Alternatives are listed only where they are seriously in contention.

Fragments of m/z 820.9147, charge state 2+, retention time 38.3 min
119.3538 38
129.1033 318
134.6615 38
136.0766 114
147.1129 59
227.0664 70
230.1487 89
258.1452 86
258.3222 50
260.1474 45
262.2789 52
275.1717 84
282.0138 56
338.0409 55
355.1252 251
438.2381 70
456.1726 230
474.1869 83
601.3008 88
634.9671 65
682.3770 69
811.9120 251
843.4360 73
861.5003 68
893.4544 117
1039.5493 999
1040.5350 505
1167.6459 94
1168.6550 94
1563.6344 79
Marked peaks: 129.1033 (y1-H2O), 136.0766 (immonium Y), 147.1129 (y1), 227.0664 (b2-H2O), 230.1487 (int. TK), 258.1452 (y2-NH3), 275.1717 (y2), 355.1252 (b3-H2O), 438.2381 (y3), 456.1726 (b4-H2O), 474.1869 (b4), 601.3008 (y4), 811.9120 (precursor-H2O^2), 843.4360 (y6), 1039.5493 (y8), 1040.5350 (b9), 1167.6459 (y9), 1168.6550 (y9+i)
Suggested sequence: EDQTKPVLEYYQK
Confidence: 99%
Modifications: none; Formula: C74H113N17O25; Calculated monoisotopic mass: 1639.8094 Da; Cleavages seen: 7 of 12; Neutral mass: 1639.815 Da; Order not fixed by the main ion series: E1-T4, P6-V7, L8-E9

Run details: Source species: Homo sapiens. Peptides were fragmented with HCD.